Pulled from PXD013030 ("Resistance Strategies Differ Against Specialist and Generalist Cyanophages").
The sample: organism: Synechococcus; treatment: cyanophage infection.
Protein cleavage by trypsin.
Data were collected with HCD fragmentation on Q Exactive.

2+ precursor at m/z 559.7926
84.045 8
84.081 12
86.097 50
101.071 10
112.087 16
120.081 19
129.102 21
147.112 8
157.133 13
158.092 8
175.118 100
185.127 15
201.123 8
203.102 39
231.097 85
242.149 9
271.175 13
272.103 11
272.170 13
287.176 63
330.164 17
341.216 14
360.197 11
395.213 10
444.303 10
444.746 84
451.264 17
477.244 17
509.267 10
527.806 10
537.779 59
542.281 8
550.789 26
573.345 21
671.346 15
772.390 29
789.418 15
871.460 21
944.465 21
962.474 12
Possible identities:
1) TEVTDELRR (confident)
Modifications: none | Elemental formula: C45H79N15O18 | Calculated monoisotopic mass: 1117.5728 Da | Precursor mass error: -1.9 ppm | Bond coverage: 6 of 8 | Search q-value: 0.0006 | Neutral mass: 1117.571 Da | Specificity: one end was not made by the enzyme
Marked peaks: Imm-E-H2O 84.045, Imm-L/I 86.097, Imm-R-NH3 112.087, y_1-NH3 158.092, y_1 175.118, internal VT 201.123, a_2 203.102, b_2 231.097, y_4++ 287.176, b_3 330.164, y_6++ 395.213, y_3 444.303, y_7++ 444.746, y_8++ 509.267, parent-H2O++ 550.789, y_4 573.345, y_5-NH3 671.346, y_6-NH3 772.390, y_6 789.418, y_7-NH3 871.460, b_8 944.465